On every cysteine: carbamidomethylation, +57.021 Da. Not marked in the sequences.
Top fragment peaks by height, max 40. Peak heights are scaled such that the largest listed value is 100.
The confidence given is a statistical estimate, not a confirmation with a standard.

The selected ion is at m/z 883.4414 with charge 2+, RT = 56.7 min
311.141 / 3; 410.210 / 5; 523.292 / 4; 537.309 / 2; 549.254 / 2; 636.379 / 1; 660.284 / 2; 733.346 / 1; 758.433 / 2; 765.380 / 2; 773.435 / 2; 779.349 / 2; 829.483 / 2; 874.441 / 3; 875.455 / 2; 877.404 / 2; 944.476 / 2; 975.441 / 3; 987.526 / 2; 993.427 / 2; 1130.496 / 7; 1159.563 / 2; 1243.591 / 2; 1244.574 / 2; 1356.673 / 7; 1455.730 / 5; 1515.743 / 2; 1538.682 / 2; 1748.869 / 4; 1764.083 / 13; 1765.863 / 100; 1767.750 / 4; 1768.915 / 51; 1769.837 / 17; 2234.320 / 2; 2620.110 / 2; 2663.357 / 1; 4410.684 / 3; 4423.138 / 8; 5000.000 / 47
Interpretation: YFVLLHDVTEGEESK [secure, 99%]
Modified residues: none
Elemental formula: C80H120N18O27
Theoretical neutral mass: 1764.8570 Da
Precursor error: +6.3 ppm
Matched intensity: 47%
Bond coverage: 7 of 14
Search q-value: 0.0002
Precursor neutral mass: 1764.868 Da
Order not shown by the fragments: Y1-F2, D7-V8, T9-E10, G11-K15
Peaks accounted for:
311.141 / 3 [b2]; 410.210 / 5 [b3]; 523.292 / 4 [b4]; 537.309 / 2 [none]; 549.254 / 2 [y5]; 636.379 / 1 [b5]; 660.284 / 2 [y6-18]; 733.346 / 1 [none]; 758.433 / 2 [none]; 765.380 / 2 [none]; 773.435 / 2 [b6]; 779.349 / 2 [y7]; 829.483 / 2 [none]; 874.441 / 3 [precursor-18^2]; 875.455 / 2 [none]; 877.404 / 2 [none]; 944.476 / 2 [none]; 975.441 / 3 [y9-18]; 987.526 / 2 [b8]; 993.427 / 2 [y9]; 1130.496 / 7 [y10]; 1159.563 / 2 [none]; 1243.591 / 2 [y11]; 1244.574 / 2 [none]; 1356.673 / 7 [y12]; 1455.730 / 5 [y13]; 1515.743 / 2 [none]; 1538.682 / 2 [none]; 1748.869 / 4 [none]; 1764.083 / 13 [none]; 1765.863 / 100 [precursor]; 1767.750 / 4 [none]; 1768.915 / 51 [none]; 1769.837 / 17 [none]; 2234.320 / 2 [none]; 2620.110 / 2 [none]; 2663.357 / 1 [none]; 4410.684 / 3 [none]; 4423.138 / 8 [none]; 5000.000 / 47 [none]

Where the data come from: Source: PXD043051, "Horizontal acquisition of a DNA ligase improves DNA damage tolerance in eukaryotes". The sample was sourced from Adineta vaga. Proteins were proteolysed with trypsin. Tandem mass spectra were obtained on timsTOF Pro.